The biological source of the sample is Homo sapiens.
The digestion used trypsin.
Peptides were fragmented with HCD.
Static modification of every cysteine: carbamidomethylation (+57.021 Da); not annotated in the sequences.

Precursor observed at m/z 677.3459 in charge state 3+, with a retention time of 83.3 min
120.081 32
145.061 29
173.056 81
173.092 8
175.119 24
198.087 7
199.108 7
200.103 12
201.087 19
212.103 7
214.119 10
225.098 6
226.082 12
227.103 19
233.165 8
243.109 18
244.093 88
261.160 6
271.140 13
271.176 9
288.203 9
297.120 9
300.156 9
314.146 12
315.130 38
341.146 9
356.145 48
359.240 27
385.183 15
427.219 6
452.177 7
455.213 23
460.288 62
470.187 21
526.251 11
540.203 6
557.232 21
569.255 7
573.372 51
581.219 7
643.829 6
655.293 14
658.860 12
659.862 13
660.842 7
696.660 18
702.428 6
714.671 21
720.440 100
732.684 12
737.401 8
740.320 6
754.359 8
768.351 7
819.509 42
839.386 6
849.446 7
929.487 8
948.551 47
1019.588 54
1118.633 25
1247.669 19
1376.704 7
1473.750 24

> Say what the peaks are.
| m/z | ion |
|---|---|
| 175.119 | y1 |
| 288.203 | y2 |
| 359.240 | y3 |
| 460.288 | y4 |
| 573.372 | y5 |
| 720.440 | y6 |
| 819.509 | y7 |
| 948.551 | y8 |
| 1019.588 | y9 |
| 737.401 | y13 2+ |
| 929.487 | y17 2+ |
| 173.056 | b1 |
| 244.093 | b2 |
| 315.130 | b3 |
| 557.232 | b5 |
| 271.176 | y2-NH3 |
| 702.428 | y6-H2O |
| 849.446 | y15-H2O 2+ |
| 226.082 | b2-H2O |
| 297.120 | b3-H2O |
| 540.203 | b5-NH3 |
| 145.061 | a1 |
| 173.092 | int. TA |
| 199.108 | int. PE-CO |
| 200.103 | int. AQ |
| 201.087 | int. AE |
| 212.103 | int. NP |
| 227.103 | int. PE |
| 233.165 | int. FL-CO |
| 243.109 | int. QN |
| 261.160 | int. FL |
| 271.140 | int. AAQ |
| 300.156 | int. EVA |
| 314.146 | int. AQN |
| 341.146 | int. NPE |
| 356.145 | int. PEE |
| 385.183 | int. AAQN |
| 455.213 | int. PEEV |
| 470.187 | int. NPEE |
| 526.251 | int. PEEVA |
| 655.293 | int. PEEVAE |
| 120.081 | Imm-F |

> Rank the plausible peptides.
[+43.0058]-EAAQNPEEVAEVFLTALR, 0.99